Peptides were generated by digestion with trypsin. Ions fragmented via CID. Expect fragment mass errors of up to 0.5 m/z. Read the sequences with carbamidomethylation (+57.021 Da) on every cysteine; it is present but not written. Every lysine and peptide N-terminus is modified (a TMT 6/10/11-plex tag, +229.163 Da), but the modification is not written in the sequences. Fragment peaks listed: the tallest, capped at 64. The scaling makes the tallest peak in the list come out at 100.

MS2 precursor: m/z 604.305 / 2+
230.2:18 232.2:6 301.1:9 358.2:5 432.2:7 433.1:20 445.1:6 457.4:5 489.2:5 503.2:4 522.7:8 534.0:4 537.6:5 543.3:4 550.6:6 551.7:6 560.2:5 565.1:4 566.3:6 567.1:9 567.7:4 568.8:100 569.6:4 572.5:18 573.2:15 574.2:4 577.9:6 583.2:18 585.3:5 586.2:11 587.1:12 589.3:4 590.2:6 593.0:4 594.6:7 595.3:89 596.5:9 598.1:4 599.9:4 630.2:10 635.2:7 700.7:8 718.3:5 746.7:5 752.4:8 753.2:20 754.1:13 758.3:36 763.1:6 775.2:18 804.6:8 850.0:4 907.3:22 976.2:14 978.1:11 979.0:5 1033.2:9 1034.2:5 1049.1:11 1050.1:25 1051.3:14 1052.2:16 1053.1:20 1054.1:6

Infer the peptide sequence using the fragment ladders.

The precursor, m/z 604.305 with charge state 2+, has neutral mass 1206.595 Da.

y ladder, starting at 19.018 for water plus a proton, read from the C-terminus:
y2 232.2: +213.2 = a gap (could be G + R, or N + V, in either order)
y ion 635.2: +403.0 = a gap, not read here
y ion 763.1: +127.9 = Q
y ion 907.3: +144.2 = a gap (could be G + S, in either order)
Difference between MH+ and the last y ion: 300.3 = A with the terminal +229.16

b ions, from the N-terminus, starting at a proton (1.007):
b1 301.1: +300.1 = A with the terminal +229.16
b2 358.2: +57.1 = G
b3 445.1: +86.9 = S
b4 573.2: +128.1 = Q
b5 630.2: +57.0 = G
b6 758.3: +128.1 = Q
b ion 976.2: +217.9 = a gap (could be A + F, or A + M(+15.99), or M + S, in either order)
b ion 1033.2: +57.0 = G
Taking water and the last b ion from MH+ leaves 156.4 = R

Together the steps give AGSQGQ(217.9 Da)GR, with each open stretch written as its mass.

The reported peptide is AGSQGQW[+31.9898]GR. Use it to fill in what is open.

- W[+31.9898]: calculated 218.069, observed 217.9
Its calculated mass is 1206.594 Da, and the precursor gives 1206.595.

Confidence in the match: 0.90
Interpreted peaks: y2 232.2 | b1 301.1 | b2 358.2 | y3-NH3 433.1 | b3 445.1 | b4 573.2 | b4 iso1 574.2 | prec-H2O 2+ 595.3 | b5 630.2 | y5 635.2 | b6 758.3 | y6 763.1 | y8 907.3 | b7 976.2 | b8 1033.2 | b8 iso1 1034.2